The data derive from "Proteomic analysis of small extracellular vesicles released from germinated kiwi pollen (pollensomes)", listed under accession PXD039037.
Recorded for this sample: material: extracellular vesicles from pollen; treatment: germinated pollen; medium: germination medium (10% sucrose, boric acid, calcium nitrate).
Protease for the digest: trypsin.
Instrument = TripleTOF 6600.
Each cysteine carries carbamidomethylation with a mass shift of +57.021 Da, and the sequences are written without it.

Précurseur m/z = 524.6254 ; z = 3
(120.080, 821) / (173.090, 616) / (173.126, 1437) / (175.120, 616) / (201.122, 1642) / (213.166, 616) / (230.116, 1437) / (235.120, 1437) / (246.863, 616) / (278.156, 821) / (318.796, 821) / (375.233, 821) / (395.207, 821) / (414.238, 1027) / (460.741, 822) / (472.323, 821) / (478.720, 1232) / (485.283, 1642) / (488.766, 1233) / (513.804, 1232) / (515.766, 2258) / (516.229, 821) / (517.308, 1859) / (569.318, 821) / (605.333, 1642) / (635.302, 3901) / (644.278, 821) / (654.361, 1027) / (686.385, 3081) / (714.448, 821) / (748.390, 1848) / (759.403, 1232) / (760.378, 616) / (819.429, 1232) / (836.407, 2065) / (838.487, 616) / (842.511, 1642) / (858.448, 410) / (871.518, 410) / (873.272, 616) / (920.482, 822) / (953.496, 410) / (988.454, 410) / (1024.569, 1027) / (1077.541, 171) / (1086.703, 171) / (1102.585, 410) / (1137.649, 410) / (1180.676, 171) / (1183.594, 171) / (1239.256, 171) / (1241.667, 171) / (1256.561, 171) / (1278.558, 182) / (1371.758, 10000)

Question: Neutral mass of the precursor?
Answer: Taking the proton mass 1.00728 off the m/z and then multiplying by 3 gives 1570.854 Da.

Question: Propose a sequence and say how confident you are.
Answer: TVPHLADAIHAAVTR, probability 0.99

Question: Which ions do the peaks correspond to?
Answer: y1 (175.12) | y3 (375.23) | y5 (517.31) | y6 (654.36) | y8 (838.49) | y10 (1024.57) | y11 (1137.65) | y11(2+) (569.32) | y13 (1371.76) | y13(2+) (686.39) | b2 (201.12) | a2 (173.13)